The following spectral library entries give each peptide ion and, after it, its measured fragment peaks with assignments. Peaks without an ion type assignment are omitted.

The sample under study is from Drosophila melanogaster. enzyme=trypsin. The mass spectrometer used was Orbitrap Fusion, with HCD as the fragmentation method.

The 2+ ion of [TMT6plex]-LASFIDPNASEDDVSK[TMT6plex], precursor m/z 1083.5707
[
mz[230.170]=100 = intact tag,
mz[315.259]=22 = a1,
mz[343.254]=31 = b1,
mz[376.276]=25 = y1,
mz[414.292]=30 = b2,
mz[463.310]=26 = y2,
mz[501.323]=47 = b3,
mz[562.376]=31 = y3,
mz[648.393]=34 = b4,
mz[677.401]=18 = y4,
mz[761.472]=19 = b5,
mz[876.501]=55 = b6
]
How sure: 0.99

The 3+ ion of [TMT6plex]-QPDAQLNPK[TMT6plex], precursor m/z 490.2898
[
mz[213.087]=5 = internal-PD,
mz[230.169]=100 = intact tag,
mz[237.168]=11 = y2^2,
mz[330.234]=6 = a1,
mz[358.228]=38 = b1,
mz[376.275]=76 = y1,
mz[473.328]=56 = y2,
mz[570.308]=44 = b3,
mz[587.369]=7 = y3,
mz[641.345]=19 = b4,
mz[741.407]=10 = a5,
mz[769.403]=22 = b5
]
How sure: 0.99

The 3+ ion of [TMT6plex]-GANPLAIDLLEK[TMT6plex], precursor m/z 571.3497
[
mz[230.170]=18 = intact tag,
mz[358.228]=5 = b2,
mz[376.275]=26 = y1,
mz[472.271]=100 = b3,
mz[505.318]=38 = y2,
mz[618.401]=18 = y3,
mz[682.408]=15 = b5,
mz[725.452]=5 = a6,
mz[731.488]=12 = y4,
mz[753.447]=22 = b6,
mz[846.515]=7 = y5,
mz[981.556]=12 = b8
]
How sure: 0.99